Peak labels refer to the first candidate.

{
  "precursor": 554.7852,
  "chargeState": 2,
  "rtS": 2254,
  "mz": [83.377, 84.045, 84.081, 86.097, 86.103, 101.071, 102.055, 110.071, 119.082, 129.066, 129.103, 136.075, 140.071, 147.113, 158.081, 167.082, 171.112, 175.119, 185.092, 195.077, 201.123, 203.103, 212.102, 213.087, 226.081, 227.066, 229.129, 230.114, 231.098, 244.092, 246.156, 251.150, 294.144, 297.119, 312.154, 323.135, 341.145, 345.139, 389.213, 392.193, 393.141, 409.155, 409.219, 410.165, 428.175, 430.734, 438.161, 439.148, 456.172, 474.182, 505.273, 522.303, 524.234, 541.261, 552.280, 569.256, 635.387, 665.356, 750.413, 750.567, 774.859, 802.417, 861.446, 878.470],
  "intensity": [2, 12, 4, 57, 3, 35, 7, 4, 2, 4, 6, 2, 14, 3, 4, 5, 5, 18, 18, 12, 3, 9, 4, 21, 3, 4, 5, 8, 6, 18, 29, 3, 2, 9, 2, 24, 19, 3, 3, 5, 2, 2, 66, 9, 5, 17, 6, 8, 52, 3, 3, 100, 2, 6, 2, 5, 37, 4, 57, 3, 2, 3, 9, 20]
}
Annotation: 175.119 -> y1 +R | 246.156 -> y2 +A | 409.219 -> y3 +Y | 522.303 -> y4 +L | 635.387 -> y5 +I | 750.413 -> y6 +D | 878.470 -> y7 +Q | 231.098 -> b2 +ET | 474.182 -> b4 +QD | 229.129 -> y2-NH3 | 392.193 -> y3-NH3 | 505.273 -> y4-NH3 | 861.446 -> y7-NH3 | 430.734 -> y7-H2O(2+) | 213.087 -> b2-H2O | 341.145 -> b3-H2O | 456.172 -> b4-H2O | 569.256 -> b5-H2O | 102.055 -> a1 | 203.103 -> a2 | 212.102 -> int(TQ-H2O) | 230.114 -> int(TQ) | 244.092 -> int(QD) | 345.139 -> int(TQD) | 84.045 -> imm. E-H2O | 86.097 -> imm. L/I | 101.071 -> imm. Q | 136.075 -> imm. Y
Possible sequences: {"ETQDILYAR": "99%"}
Mods: none | Elemental formula: C48H77N13O17 | Monoisotopic mass: 1107.5560 Da | Precursor error: -0.2 ppm | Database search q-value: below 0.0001 | Observed mass: 1107.556 Da | Order not fixed by the main ion series: E1-T2
Probably mixed in: LGDQM[+15.9949]ADLHLYNQK (3+, m/z 554.60): 147.113 -> y1 | 171.112 -> b2 | 389.213 -> y3 | 552.280 -> y4 | 665.356 -> y5 | 802.417 -> y6

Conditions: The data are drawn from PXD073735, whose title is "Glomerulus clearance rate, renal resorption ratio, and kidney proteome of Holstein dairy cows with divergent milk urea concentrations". Sample from Bos taurus. Conditions of this sample: strain: German Holstein; material: kidney cortex and medulla; medium: total mixed ration, 15% crude protein. Proteins were subjected to digestion with trypsin. The instrument used was Q Exactive HF.